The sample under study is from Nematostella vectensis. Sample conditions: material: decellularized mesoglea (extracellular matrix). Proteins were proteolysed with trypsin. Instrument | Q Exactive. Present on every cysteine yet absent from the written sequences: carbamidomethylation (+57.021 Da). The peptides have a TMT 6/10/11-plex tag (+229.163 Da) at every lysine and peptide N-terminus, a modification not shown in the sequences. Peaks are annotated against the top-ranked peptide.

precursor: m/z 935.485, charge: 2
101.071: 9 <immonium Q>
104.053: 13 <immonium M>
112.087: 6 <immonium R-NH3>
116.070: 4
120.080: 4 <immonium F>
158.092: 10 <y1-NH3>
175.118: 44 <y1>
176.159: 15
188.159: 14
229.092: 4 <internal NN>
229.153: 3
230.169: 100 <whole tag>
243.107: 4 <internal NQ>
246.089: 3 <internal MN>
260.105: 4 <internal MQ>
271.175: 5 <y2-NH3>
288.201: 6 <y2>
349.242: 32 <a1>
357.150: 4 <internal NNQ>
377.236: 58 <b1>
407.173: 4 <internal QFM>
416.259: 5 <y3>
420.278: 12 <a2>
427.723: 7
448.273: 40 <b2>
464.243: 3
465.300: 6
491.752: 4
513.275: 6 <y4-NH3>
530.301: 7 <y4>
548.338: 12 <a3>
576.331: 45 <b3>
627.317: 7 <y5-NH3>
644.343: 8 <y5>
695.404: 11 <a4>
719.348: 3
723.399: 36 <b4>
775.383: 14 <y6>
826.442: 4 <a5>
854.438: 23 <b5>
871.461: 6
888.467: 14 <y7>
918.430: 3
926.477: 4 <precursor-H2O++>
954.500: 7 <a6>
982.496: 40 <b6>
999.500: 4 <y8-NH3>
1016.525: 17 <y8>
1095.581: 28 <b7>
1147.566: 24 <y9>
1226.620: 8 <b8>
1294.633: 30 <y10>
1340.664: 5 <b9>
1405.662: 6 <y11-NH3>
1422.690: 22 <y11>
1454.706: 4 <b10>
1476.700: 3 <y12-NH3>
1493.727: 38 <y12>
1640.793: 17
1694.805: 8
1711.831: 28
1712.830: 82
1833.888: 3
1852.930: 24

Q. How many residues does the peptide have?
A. A total of 13 residues.

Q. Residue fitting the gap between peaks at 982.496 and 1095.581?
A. It works out to 113.085, which fits leucine or isoleucine (L/I) (residue mass 113.084).

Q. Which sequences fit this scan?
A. {"FAQFMQLMNNQLR": "secure"}

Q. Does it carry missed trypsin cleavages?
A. Missed cleavages: none.

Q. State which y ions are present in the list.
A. y1, y2, y3, y4, y5, y6, y7, y8, y9, y10, y11 and y12.

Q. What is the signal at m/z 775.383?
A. For m/z 775.383, the assignment is y6: the last 6 residues (MNNQLR), charge 1+.

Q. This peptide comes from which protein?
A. EF-hand domain-containing protein (NEMVEDRAFT_v1g247005, A7SRU9), residues 62 to 74.